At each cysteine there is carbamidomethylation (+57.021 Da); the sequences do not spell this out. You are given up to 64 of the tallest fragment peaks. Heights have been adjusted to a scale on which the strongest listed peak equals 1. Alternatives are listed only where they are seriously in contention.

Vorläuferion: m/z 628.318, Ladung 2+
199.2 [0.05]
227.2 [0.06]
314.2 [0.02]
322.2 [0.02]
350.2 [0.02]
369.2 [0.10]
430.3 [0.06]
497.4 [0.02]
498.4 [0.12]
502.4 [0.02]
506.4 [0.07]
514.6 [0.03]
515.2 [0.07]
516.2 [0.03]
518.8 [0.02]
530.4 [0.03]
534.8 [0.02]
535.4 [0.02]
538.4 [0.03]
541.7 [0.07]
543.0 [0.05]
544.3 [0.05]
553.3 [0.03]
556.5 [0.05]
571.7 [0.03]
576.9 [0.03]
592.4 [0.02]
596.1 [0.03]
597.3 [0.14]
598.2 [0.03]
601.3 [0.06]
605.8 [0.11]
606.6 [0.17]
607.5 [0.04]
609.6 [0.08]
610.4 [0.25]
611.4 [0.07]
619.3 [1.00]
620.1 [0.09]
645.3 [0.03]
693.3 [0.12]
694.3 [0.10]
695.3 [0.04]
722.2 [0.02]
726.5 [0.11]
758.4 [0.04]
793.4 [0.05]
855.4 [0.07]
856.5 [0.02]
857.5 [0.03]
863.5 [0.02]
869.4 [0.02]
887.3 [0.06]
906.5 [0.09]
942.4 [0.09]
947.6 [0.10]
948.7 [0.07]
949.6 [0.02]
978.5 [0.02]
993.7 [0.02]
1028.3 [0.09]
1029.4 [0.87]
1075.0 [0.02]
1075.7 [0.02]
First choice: LLSSEDIEGMR[+6.0201]
Match confidence: 99%
Modified residues: a heavy SILAC label on R11
Explained intensity: 52%
Bonds covered: 7 of 10
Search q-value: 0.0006
Neutral mass: 1254.621 Da
Matched peaks: 199.2 a2 | 227.2 b2 | 314.2 b3 | 369.2 y3 | 498.4 y4 | 515.2 y9^2 | 530.4 b5 | 619.3 precursor-H2O^2 | 645.3 b6 | 726.5 y6 | 758.4 b7 | 855.4 y7 | 856.5 y7 isotope | 869.4 b8-H2O | 887.3 b8 | 942.4 y8 | 1029.4 y9

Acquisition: The analysed material came from Mus musculus. Recorded for this sample: strain: TtT/GF; material: cultured cells; silac mix: vehicle (light) and SB431542 TGFβ receptor I inhibitor (heavy); fraction: fraction 2. Proteolytic enzyme: trypsin. Spectra were acquired on LTQ Orbitrap. The fragment scans are low resolution (about ±0.5 m/z).